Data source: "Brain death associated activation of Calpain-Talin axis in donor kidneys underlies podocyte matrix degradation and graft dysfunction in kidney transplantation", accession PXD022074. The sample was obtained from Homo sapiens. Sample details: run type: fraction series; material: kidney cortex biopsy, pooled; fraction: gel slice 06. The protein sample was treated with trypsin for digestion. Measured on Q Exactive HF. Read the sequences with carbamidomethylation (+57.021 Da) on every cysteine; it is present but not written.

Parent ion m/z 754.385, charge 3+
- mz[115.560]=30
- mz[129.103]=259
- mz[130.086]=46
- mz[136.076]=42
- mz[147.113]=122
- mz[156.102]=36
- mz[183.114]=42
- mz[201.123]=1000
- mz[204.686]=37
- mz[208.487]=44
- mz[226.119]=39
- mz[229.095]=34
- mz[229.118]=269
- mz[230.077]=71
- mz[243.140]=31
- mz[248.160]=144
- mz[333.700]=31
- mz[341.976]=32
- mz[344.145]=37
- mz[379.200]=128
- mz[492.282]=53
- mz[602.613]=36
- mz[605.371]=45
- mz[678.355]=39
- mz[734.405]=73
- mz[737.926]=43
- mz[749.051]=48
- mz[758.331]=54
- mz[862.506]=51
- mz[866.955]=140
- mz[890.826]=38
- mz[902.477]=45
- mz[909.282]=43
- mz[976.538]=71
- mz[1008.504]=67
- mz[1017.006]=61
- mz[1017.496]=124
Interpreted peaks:
- 147.11: y1
- 248.16: y2
- 379.20: y3
- 492.28: y4
- 605.37: y5
- 734.41: y6
- 862.51: y7
- 976.54: y8
- 737.93: y13^2+
- 866.96: y15^2+
- 902.48: y16^2+
- 1017.01: y18^2+
- 229.12: b2
- 344.15: b3
- 129.10: y1-H2O
- 130.09: y1-NH3
- 1008.50: y18-NH3^2+
- 201.12: a2
- 230.08: internal-DN
Call: DLDNAEEKADALNKELLMTK
Reliability: 99%
Alternative assignments: none
Elemental formula: C95H161N25O36S | Calculated monoisotopic mass: 2260.1257 Da | Bonds covered: 13 of 19 | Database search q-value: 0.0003 | Protein: Rab GTPase-activating protein 1 (RABGAP1, Q9Y3P9) | Organism: Homo sapiens